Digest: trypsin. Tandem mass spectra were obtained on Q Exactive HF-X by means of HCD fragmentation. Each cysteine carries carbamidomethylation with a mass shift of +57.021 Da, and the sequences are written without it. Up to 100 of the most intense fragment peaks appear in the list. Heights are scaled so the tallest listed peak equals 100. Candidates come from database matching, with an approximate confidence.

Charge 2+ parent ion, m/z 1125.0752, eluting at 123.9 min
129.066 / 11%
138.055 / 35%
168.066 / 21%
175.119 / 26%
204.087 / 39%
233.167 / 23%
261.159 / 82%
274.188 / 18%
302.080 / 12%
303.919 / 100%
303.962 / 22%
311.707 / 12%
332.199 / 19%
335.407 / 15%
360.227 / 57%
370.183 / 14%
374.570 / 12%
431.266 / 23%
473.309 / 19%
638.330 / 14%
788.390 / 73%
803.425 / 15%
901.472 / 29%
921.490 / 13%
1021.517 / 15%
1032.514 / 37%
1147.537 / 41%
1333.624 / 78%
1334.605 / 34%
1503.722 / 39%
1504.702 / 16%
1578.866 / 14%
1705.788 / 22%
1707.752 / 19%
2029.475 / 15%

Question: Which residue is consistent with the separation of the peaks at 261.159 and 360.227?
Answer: They sit 99.068 apart, and that matches valine (V) (residue mass 99.068).

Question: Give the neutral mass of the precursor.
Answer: Take the m/z, subtract 1.00728, multiply what remains by 2, and you get 2248.136 Da.

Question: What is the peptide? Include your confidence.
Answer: FLVLASDGLWDMLGNEDVVR
ID confidence: good

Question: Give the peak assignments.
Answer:
b2 261.159
y11 1333.624
y7 788.390
b3 360.227
y10 1147.537
y13 1503.722
y9 1032.514
y8 901.472
y1 175.119
a2 233.167
y15 1705.788
b4 473.309
y2 274.188
b8 803.425

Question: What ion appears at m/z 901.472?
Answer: The m/z 901.472 peak is y8, meaning the last 8 residues (LGNEDVVR), charge 1+.

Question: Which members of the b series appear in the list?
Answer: b2, b3, b4 and b8.

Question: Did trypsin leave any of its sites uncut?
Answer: Zero missed sites.

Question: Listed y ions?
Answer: y1, y2, y7, y8, y9, y10, y11, y13 and y15.